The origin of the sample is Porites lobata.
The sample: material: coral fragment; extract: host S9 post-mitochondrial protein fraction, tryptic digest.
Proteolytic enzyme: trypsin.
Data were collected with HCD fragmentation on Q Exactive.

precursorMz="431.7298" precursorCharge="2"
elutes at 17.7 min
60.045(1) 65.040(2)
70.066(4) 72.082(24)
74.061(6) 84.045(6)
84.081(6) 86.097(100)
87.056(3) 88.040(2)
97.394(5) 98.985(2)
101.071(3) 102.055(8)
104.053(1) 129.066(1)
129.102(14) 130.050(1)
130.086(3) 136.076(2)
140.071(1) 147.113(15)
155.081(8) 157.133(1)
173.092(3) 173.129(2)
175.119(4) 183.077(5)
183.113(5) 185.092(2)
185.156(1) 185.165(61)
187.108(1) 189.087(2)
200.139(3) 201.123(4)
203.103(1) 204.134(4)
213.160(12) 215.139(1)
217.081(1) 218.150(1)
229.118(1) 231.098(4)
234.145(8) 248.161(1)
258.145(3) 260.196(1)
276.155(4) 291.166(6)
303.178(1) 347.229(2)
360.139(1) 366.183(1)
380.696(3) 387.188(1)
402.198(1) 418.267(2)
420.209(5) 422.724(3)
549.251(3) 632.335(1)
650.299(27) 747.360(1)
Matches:
- LVTEESGK (secure)
PTMs: none; Theoretical neutral mass: 861.4444 Da; Precursor error: +0.8 ppm; Cleavages seen: 6 of 7; Cleavage: one end was not made by the enzyme; Order not shown by the fragments: L1-V2
Peak identities:
  147.113 y1
  204.134 y2
  291.166 y3
  420.209 y4
  549.251 y5
  650.299 y6
  213.160 b2
  129.102 y1-H2O
  130.086 y1-NH3
  187.108 y2-NH3
  402.198 y4-H2O
  366.183 y7-H2O++
  185.165 a2
  422.724 p-H2O++
  173.129 internal VT-CO
  183.113 internal VT-H2O
  189.087 internal ES-CO
  201.123 internal VT
  203.103 internal TE-CO
  217.081 internal ES
  231.098 internal TE
  360.139 internal TEE
  60.045 imm. S
  72.082 imm. V
  74.061 imm. T
  84.045 imm. E-H2O
  84.081 imm. K-NH3
  86.097 imm. L/I
  102.055 imm. E